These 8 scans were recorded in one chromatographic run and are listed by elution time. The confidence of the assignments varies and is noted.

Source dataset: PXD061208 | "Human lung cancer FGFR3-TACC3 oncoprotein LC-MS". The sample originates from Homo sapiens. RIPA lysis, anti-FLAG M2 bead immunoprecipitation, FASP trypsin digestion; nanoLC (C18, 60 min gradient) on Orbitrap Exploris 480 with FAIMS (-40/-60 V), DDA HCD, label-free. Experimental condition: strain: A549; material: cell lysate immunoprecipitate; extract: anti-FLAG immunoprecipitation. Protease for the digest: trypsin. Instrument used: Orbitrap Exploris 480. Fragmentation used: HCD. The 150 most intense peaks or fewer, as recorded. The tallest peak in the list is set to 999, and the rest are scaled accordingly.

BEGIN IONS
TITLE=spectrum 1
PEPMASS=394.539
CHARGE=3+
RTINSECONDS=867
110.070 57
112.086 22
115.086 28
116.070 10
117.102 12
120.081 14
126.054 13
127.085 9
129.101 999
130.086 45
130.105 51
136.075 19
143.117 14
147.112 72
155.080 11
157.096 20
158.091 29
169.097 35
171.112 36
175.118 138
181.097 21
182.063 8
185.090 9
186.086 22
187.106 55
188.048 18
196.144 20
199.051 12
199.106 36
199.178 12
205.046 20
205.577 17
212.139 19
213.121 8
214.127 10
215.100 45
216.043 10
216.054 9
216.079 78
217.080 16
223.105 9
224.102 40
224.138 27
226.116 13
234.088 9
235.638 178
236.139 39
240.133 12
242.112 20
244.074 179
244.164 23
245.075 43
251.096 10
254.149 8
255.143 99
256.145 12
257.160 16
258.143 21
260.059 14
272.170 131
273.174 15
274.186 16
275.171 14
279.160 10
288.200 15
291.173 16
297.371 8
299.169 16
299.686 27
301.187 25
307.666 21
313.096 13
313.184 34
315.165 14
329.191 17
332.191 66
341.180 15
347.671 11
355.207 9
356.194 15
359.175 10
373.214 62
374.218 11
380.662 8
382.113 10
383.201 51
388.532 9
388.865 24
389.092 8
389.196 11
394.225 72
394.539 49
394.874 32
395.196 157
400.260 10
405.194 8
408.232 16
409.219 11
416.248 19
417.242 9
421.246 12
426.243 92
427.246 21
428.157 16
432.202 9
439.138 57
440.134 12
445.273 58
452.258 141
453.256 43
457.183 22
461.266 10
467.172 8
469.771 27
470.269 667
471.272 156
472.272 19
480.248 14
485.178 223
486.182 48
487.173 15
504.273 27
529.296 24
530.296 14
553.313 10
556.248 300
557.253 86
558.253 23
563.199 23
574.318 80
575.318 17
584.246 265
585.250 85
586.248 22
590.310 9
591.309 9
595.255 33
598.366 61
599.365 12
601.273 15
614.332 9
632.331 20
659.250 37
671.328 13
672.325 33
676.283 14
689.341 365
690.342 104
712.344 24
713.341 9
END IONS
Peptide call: unassigned

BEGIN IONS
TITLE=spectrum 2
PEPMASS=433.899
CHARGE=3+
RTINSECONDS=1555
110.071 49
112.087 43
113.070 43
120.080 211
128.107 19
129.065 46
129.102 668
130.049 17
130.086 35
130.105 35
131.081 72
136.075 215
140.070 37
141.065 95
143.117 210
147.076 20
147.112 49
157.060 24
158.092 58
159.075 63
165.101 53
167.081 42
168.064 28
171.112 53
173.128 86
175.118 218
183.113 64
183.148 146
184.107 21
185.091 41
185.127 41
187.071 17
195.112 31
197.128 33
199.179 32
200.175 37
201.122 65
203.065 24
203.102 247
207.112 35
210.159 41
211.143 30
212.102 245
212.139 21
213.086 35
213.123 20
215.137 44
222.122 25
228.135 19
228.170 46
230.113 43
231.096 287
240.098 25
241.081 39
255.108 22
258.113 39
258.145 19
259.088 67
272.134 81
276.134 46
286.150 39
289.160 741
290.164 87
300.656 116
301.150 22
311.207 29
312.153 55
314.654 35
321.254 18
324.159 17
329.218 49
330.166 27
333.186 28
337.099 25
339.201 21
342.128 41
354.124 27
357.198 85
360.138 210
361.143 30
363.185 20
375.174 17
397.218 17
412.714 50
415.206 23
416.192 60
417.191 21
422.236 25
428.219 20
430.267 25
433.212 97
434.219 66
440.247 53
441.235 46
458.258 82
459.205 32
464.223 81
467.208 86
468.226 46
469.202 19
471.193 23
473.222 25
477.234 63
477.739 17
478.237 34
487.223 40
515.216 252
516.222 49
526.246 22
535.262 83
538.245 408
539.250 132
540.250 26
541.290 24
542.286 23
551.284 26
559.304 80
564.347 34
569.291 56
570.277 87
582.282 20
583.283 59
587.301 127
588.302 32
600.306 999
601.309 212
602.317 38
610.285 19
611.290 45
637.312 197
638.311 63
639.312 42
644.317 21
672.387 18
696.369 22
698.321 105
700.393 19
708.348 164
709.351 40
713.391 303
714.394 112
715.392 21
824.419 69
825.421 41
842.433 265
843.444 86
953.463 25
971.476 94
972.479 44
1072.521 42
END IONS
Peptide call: KVTEELLT[Dehydrated]DNR
Probability correct: 50%
Next best: KVTEELLTD[Dehydrated]NR 40%
Protein's organism: Homo sapiens
What each peak is (first sequence): 175.118 y1, 289.160 y2, 487.223 y4, 600.306 y5, 300.656 y5++, 713.391 y6, 357.198 y6++, 842.433 y7, 971.476 y8, 1072.521 y9, 228.170 b2, 329.218 b3, 458.258 b4, 587.301 b5, 158.092 y1-NH3, 272.134 y2-NH3, 583.283 y5-NH3, 696.369 y6-NH3, 824.419 y7-H2O, 412.714 y7-H2O++, 953.463 y8-H2O, 477.234 y8-H2O++, 210.159 b2-H2O, 211.143 b2-NH3, 311.207 b3-H2O, 440.247 b4-H2O, 441.235 b4-NH3, 569.291 b5-H2O, 570.277 b5-NH3, 200.175 a2, 559.304 a5, 428.219 precursor-NH3+++, 312.153 internal LT[Dehydrated]D, 330.166 internal VTE, 342.128 internal TEE-H2O, 360.138 internal TEE, 459.205 internal VTEE, 473.222 internal TEEL, 112.087 R-NH3 immonium, 290.164 y2 isotope, 361.143 internal TEE isotope, 477.739 y8-H2O++ isotope, 588.302 b5 isotope, 601.309 y5 isotope, 602.317 y5 2nd isotope, 714.394 y6 isotope, 715.392 y6 2nd isotope, 825.421 y7-H2O isotope, 843.444 y7 isotope, 972.479 y8 isotope

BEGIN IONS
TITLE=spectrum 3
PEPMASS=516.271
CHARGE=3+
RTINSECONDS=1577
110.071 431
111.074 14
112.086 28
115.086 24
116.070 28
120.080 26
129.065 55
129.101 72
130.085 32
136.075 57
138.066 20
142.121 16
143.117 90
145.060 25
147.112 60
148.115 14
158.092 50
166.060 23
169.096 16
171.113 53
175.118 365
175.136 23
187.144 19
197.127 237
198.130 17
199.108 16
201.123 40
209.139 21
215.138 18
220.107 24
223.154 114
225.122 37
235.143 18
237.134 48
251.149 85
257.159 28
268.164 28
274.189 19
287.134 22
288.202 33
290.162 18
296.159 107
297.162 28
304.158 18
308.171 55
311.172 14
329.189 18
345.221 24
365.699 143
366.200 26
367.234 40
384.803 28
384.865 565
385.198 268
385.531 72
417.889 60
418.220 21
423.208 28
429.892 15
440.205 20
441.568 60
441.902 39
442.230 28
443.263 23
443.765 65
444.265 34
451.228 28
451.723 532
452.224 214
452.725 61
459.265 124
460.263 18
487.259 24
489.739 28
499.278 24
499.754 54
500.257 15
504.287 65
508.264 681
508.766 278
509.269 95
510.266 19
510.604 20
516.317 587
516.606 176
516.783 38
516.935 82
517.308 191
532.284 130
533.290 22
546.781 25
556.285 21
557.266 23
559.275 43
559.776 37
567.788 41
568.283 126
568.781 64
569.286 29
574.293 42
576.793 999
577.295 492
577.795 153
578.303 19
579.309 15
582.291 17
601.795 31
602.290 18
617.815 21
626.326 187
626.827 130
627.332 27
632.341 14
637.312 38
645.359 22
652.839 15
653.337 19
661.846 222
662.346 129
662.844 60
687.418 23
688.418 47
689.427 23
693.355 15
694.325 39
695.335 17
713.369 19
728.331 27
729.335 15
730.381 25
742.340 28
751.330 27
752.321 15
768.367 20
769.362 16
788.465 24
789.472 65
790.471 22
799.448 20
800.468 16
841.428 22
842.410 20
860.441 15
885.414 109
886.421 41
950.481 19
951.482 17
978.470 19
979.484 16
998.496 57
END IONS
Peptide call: [Glu->pyro-Glu]-EIAVHIGDRDNAVR
Probability correct: 75%
What each peak is: 175.118 y1, 274.189 y2, 345.221 y3, 459.265 y4, 574.293 y5, 365.699 y6++, 423.208 y7++, 451.723 y8++, 508.264 y9++, 576.793 y10++, 626.326 y11++, 417.889 y11+++, 661.846 y12++, 441.568 y12+++, 225.122 b2, 296.159 b3, 532.284 b5, 487.259 b9++, 601.795 b11++, 637.312 b12++, 158.092 y1-NH3, 257.159 y2-NH3, 556.285 y5-H2O, 557.266 y5-NH3, 713.369 y6-NH3, 885.414 y8-NH3, 998.496 y9-NH3, 499.754 y9-NH3++, 567.788 y10-H2O++, 568.283 y10-NH3++, 617.815 y11-NH3++, 652.839 y12-H2O++, 653.337 y12-NH3++, 197.127 a2, 268.164 a3, 504.287 a5, 510.266 precursor-H2O+++, 143.117 internal AV-CO, 171.113 internal AV, 209.139 internal VH-CO, 223.154 internal HI-CO, 237.134 internal VH, 251.149 internal HI, 308.171 internal AVH, 110.071 H immonium, 112.086 R-NH3 immonium, 111.074 H immonium isotope, 198.130 a2 isotope, 297.162 b3 isotope, 366.200 y6++ isotope, 418.220 y11+++ isotope, 441.902 y12+++ isotope, 452.224 y8++ isotope, 452.725 y8++ 2nd isotope, 500.257 y9-NH3++ isotope, 508.766 y9++ isotope, 509.269 y9++ 2nd isotope, 510.604 precursor-H2O+++ isotope, 533.290 b5 isotope, 568.781 y10-NH3++ isotope, 569.286 y10-NH3++ 2nd isotope, 577.295 y10++ isotope, 577.795 y10++ 2nd isotope, 626.827 y11++ isotope, 627.332 y11++ 2nd isotope, 662.346 y12++ isotope, 662.844 y12++ 2nd isotope, 886.421 y8-NH3 isotope

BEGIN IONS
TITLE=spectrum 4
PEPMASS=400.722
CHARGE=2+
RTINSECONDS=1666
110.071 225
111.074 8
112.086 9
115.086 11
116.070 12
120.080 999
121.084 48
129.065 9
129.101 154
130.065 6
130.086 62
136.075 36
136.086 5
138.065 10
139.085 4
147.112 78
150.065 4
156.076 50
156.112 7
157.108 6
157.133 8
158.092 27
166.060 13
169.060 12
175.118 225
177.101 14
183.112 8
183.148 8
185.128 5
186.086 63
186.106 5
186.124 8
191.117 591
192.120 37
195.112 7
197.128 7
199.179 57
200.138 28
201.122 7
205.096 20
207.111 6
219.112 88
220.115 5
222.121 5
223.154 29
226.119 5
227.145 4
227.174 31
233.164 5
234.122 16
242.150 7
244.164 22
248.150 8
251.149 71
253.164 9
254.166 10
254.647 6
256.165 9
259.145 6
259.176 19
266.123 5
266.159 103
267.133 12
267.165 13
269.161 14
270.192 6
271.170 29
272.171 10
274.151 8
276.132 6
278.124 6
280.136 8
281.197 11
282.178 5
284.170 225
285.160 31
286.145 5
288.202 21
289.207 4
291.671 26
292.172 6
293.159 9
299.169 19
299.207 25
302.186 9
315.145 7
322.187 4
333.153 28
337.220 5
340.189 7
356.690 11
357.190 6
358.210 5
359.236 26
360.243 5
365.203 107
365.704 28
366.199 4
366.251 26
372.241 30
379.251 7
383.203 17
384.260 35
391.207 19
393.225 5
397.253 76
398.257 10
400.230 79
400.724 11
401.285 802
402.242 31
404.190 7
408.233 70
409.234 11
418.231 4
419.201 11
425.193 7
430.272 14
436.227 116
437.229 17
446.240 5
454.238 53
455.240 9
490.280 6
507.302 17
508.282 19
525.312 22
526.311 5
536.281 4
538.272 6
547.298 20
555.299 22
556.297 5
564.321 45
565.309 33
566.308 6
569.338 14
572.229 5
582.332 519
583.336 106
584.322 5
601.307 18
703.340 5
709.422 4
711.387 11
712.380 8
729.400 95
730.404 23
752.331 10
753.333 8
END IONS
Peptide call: AFGQLHK
Probability correct: 99%
Calculated mass: 799.4341 Da
Explained intensity: 63%
Protein's organism: Homo sapiens
Order not fixed by the main ion series: none
What each peak is: 147.112 y1, 284.170 y2, 397.253 y3, 525.312 y4, 582.332 y5, 291.671 y5++, 729.400 y6, 365.203 y6++, 219.112 b2, 276.132 b3, 404.190 b4, 129.101 y1-H2O, 130.086 y1-NH3, 266.159 y2-H2O, 507.302 y4-H2O, 508.282 y4-NH3, 254.647 y4-NH3++, 565.309 y5-NH3, 712.380 y6-NH3, 356.690 y6-NH3++, 191.117 a2, 400.724 precursor++, 158.092 internal GQ-CO, 177.101 internal FG-CO, 186.086 internal GQ, 205.096 internal FG, 223.154 internal LH-CO, 242.150 internal QL, 251.149 internal LH, 299.169 internal GQL, 333.153 internal FGQ, 436.227 internal GQLH, 446.240 internal FGQL, 110.071 H immonium, 120.080 F immonium, 111.074 H immonium isotope, 121.084 F immonium isotope, 192.120 a2 isotope, 220.115 b2 isotope, 267.165 y2-H2O isotope, 292.172 y5++ isotope, 357.190 y6-NH3++ isotope, 365.704 y6++ isotope, 398.257 y3 isotope, 437.229 internal GQLH isotope, 526.311 y4 isotope, 566.308 y5-NH3 isotope, 583.336 y5 isotope, 730.404 y6 isotope

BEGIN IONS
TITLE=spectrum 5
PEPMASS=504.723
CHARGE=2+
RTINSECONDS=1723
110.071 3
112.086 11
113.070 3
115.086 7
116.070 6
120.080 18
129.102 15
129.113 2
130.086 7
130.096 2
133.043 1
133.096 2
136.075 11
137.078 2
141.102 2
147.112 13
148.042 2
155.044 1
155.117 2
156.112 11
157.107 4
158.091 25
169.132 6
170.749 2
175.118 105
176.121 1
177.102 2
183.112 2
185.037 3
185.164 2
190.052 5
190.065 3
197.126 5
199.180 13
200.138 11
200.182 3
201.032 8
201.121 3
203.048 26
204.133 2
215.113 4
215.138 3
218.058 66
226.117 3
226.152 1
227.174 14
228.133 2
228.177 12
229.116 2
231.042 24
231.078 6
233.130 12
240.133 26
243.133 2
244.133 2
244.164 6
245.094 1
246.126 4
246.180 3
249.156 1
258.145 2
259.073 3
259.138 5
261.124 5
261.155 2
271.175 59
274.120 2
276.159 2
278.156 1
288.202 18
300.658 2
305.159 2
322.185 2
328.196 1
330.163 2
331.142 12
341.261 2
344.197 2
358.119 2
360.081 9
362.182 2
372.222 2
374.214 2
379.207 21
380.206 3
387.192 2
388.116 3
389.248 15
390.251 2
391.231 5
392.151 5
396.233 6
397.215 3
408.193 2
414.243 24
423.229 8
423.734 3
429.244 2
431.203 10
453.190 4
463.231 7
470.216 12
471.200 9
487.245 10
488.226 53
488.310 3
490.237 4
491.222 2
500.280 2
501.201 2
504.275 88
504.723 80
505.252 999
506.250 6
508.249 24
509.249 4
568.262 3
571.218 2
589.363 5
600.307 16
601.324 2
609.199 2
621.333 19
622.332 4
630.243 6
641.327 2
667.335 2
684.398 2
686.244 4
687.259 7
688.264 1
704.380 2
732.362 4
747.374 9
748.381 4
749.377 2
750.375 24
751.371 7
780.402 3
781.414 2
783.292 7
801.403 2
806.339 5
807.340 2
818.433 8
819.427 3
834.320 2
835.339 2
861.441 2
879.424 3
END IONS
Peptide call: M[Oxidation]E[Dehydrated]EIEGFR
Probability correct: 90%
Calculated mass: 1007.4382 Da
Explained intensity: 17%
Protein's organism: Homo sapiens
Order not fixed by the main ion series: none
What each peak is: 175.118 y1, 322.185 y2, 379.207 y3, 508.249 y4, 621.333 y5, 750.375 y6, 431.203 y7++, 259.073 b2, 388.116 b3, 501.201 b4, 630.243 b5, 687.259 b6, 157.107 y1-H2O, 158.091 y1-NH3, 305.159 y2-NH3, 362.182 y3-NH3, 490.237 y4-H2O, 491.222 y4-NH3, 732.362 y6-H2O, 231.078 a2, 504.723 precursor++, 112.086 R-NH3 immonium, 120.080 F immonium, 129.113 R immonium, 176.121 y1 isotope, 509.249 y4 isotope, 622.332 y5 isotope, 688.264 b6 isotope

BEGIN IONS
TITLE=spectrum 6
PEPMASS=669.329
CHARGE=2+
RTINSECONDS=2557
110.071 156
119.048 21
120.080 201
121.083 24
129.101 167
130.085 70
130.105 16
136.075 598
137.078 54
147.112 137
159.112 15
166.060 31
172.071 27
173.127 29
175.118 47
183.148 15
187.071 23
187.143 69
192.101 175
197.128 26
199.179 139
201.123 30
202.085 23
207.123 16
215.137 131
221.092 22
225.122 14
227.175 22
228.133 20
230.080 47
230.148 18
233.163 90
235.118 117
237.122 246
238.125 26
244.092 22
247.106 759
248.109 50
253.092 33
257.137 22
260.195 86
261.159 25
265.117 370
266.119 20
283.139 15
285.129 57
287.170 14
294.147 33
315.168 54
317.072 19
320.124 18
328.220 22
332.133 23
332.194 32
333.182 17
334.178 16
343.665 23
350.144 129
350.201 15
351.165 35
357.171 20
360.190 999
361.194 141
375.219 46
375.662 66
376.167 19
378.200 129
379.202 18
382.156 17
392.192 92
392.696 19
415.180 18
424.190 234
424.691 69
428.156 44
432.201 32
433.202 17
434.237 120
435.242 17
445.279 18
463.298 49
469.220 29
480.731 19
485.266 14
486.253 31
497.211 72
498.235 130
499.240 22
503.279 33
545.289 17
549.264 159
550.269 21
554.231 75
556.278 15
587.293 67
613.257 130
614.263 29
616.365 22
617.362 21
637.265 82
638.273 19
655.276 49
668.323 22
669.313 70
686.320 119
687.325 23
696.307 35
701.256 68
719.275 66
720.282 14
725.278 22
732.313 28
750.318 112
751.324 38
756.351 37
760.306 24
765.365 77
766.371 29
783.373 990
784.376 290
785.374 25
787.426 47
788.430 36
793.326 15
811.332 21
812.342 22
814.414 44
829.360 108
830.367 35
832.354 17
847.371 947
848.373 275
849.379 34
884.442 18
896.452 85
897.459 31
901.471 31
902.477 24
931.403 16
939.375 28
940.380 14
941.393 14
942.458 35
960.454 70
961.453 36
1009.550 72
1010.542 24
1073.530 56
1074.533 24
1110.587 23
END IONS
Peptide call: YTLIPHDFGM[Oxidation]K
Probability correct: 99%
Calculated mass: 1336.6486 Da
Explained intensity: 79%
Protein's organism: Homo sapiens
Order not fixed by the main ion series: Y1-T2
What each peak is: 147.112 y1, 294.147 y2, 351.165 y3, 498.235 y4, 613.257 y5, 750.318 y6, 375.662 y6++, 847.371 y7, 424.190 y7++, 960.454 y8, 480.731 y8++, 1073.530 y9, 265.117 b2, 378.200 b3, 129.101 y1-H2O, 130.085 y1-NH3, 230.148 y2-CH4SO, 287.170 y3-CH4SO, 434.237 y4-CH4SO, 549.264 y5-CH4SO, 686.320 y6-CH4SO, 732.313 y6-H2O, 343.665 y6-CH4SO++, 783.373 y7-CH4SO, 829.360 y7-H2O, 392.192 y7-CH4SO++, 415.180 y7-H2O++, 896.452 y8-CH4SO, 1110.587 y10-CH4SO, 247.106 b2-H2O, 360.190 b3-H2O, 237.122 a2, 350.201 a3, 187.143 internal TL-CO, 197.128 internal TL-H2O, 199.179 internal LI-CO, 207.123 internal PH-CO, 215.137 internal TL, 227.175 internal LI, 235.118 internal PH, 253.092 internal HD, 320.124 internal DFG, 328.220 internal TLI, 350.144 internal PHD, 497.211 internal PHDF, 554.231 internal PHDFG, 110.071 H immonium, 120.080 F immonium, 136.075 Y immonium, 121.083 F immonium isotope, 130.105 y1-H2O isotope, 137.078 Y immonium isotope, 238.125 a2 isotope, 248.109 b2-H2O isotope, 266.119 b2 isotope, 361.194 b3-H2O isotope, 376.167 y6++ isotope, 379.202 b3 isotope, 392.696 y7-CH4SO++ isotope, 424.691 y7++ isotope, 435.242 y4-CH4SO isotope, 499.240 y4 isotope, 550.269 y5-CH4SO isotope, 614.263 y5 isotope, 687.325 y6-CH4SO isotope, 751.324 y6 isotope, 784.376 y7-CH4SO isotope, 785.374 y7-CH4SO 2nd isotope, 830.367 y7-H2O isotope, 848.373 y7 isotope, 849.379 y7 2nd isotope, 897.459 y8-CH4SO isotope, 961.453 y8 isotope, 1074.533 y9 isotope

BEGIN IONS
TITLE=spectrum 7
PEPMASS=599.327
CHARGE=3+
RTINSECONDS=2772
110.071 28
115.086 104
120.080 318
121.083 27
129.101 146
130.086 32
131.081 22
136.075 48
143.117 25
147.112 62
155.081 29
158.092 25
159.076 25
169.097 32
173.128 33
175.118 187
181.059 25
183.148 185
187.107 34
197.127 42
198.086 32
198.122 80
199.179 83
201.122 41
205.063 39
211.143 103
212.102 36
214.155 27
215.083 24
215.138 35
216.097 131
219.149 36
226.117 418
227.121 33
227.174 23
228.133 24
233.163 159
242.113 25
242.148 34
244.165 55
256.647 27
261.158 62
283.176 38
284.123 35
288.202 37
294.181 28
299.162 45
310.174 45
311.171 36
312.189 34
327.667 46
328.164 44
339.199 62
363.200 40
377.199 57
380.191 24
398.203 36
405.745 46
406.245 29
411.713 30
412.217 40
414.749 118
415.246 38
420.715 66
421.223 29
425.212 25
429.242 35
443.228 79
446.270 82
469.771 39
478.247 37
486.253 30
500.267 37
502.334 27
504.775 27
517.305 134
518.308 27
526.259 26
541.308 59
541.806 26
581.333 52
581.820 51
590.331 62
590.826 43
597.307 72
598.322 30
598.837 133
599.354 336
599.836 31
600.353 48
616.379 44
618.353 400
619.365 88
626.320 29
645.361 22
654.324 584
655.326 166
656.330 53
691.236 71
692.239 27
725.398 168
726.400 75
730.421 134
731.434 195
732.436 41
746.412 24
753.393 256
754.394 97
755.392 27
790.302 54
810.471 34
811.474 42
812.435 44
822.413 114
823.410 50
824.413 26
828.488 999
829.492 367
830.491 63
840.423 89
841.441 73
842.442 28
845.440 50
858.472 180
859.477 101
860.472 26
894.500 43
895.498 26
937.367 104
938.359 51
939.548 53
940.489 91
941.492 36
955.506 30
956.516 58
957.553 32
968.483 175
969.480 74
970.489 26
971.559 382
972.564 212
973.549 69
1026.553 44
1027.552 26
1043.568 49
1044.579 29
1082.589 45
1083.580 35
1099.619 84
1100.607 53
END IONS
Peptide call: M[Oxidation]LLS[Dehydrated]PGGVSQPLTASLAR
Probability correct: 80%
What each peak is: 175.118 y1, 446.270 y4, 517.305 y5, 618.353 y6, 731.434 y7, 828.488 y8, 414.749 y8++, 443.228 b4, 597.307 b6, 654.324 b7, 753.393 b8, 840.423 b9, 968.483 b10, 158.092 y1-NH3, 429.242 y4-NH3, 810.471 y8-H2O, 405.745 y8-H2O++, 469.771 y9-H2O++, 1026.553 y10-NH3, 197.127 b2-CH4SO, 822.413 b9-H2O, 725.398 a8, 940.489 a10, 131.081 internal AS-CO, 155.081 internal PG, 159.076 internal AS, 169.097 internal VS-H2O, 173.128 internal SL-CO, 183.148 internal PL-CO, 187.107 internal VS, 198.086 internal SQ-H2O, 198.122 internal QP-CO, 199.179 internal LL-CO, 201.122 internal SL, 211.143 internal PL, 212.102 internal PGG, 215.138 internal LT, 216.097 internal SQ, 226.117 internal QP, 227.174 internal LL, 294.181 internal PLT-H2O, 311.171 internal PGGV, 312.189 internal PLT, 339.199 internal QPL, 398.203 internal PGGVS, 412.217 internal VSQP, 526.259 internal PGGVSQ, 227.121 internal QP isotope, 406.245 y8-H2O++ isotope, 518.308 y5 isotope, 655.326 b7 isotope, 656.330 b7 2nd isotope, 726.400 a8 isotope, 732.436 y7 isotope, 754.394 b8 isotope, 755.392 b8 2nd isotope, 823.410 b9-H2O isotope, 824.413 b9-H2O 2nd isotope, 829.492 y8 isotope, 830.491 y8 2nd isotope, 941.492 a10 isotope, 969.480 b10 isotope, 970.489 b10 2nd isotope, 1027.552 y10-NH3 isotope

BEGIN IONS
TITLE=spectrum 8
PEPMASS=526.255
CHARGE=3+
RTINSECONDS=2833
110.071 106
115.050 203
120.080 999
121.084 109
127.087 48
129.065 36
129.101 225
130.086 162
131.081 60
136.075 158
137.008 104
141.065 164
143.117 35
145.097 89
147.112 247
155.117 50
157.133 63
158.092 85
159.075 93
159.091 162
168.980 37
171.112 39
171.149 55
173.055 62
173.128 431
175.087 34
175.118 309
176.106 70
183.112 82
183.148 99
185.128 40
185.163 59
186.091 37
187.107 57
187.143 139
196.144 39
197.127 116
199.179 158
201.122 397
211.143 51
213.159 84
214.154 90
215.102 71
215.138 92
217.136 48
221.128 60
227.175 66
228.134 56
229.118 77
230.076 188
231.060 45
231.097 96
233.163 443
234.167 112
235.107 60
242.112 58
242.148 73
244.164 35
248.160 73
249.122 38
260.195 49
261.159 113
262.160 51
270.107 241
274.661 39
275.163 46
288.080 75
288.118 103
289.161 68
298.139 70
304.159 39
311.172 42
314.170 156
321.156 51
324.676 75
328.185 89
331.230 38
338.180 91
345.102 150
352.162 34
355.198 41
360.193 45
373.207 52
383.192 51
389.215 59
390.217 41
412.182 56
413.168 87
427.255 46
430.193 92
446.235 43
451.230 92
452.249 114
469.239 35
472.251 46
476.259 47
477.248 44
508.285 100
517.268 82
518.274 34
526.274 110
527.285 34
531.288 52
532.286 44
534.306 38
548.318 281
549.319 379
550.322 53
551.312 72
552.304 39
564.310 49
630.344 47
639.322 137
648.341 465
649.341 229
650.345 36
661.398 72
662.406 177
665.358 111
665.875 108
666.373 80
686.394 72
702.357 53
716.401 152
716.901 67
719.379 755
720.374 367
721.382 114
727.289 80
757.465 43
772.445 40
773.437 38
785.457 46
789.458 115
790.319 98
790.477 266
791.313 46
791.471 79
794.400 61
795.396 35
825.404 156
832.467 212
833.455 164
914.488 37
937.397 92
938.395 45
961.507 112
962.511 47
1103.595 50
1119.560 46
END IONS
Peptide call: GGDDLGTEIANT[Dehydrated]LYR
Probability correct: 85%
Calculated mass: 1575.7529 Da
Explained intensity: 25%
Protein's organism: Homo sapiens
Order not fixed by the main ion series: L5-T7, T12-L13
What each peak is: 175.118 y1, 338.180 y2, 534.306 y4, 648.341 y5, 324.676 y5++, 719.379 y6, 360.193 y6++, 832.467 y7, 961.507 y8, 115.050 b2, 230.076 b3, 345.102 b4, 158.092 y1-NH3, 321.156 y2-NH3, 702.357 y6-NH3, 472.251 y8-H2O++, 727.289 b8-H2O, 270.107 internal GTE-H2O, 288.080 internal GDD, 288.118 internal GTE, 311.172 internal NT[Dehydrated]L, 314.170 internal EIA, 136.075 Y immonium, 649.341 y5 isotope, 650.345 y5 2nd isotope, 962.511 y8 isotope